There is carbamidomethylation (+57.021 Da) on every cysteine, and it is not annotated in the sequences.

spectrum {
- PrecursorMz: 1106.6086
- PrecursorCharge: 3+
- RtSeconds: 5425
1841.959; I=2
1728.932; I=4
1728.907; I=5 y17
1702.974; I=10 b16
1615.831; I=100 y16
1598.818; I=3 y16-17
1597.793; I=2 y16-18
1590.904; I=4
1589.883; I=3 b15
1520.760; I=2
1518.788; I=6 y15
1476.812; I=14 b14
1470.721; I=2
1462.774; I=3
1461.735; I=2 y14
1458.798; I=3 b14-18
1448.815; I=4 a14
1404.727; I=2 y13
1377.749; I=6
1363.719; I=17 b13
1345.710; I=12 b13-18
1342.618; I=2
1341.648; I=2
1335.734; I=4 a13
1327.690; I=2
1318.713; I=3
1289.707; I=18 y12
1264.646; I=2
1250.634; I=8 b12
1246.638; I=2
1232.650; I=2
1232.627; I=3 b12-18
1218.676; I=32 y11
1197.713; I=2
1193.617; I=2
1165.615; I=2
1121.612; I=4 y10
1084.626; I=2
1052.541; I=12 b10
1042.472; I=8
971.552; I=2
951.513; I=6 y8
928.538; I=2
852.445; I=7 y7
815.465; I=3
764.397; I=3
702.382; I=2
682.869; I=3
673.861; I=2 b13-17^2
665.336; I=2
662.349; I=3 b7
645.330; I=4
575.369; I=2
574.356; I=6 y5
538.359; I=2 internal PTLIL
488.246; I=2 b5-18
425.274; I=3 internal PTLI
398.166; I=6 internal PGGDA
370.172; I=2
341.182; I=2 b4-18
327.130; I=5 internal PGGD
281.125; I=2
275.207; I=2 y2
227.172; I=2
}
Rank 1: AVSTFGVDKFPTLILLPGGDAPGLVYDGEIKK - firm, 99%
Mods: none
Formula: C155H245N35O45
Theoretical neutral mass: 3316.7959 Da
Bond coverage: 17 of 31
Protein: protein disulfide-isomerase (SMACR_01494, A0A8S8ZG83)
Protein's organism: Sordaria macrospora

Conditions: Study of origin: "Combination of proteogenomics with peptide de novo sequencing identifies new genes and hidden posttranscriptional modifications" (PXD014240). Sample species: Sordaria macrospora. Sample details: strain: R19027 (wild type); genotype: wild type; genome: PRJNA391581; material: mycelium; time: 7 days; medium: BMM liquid medium; method: trypsin digestion, pH 8. Proteolysis: trypsin.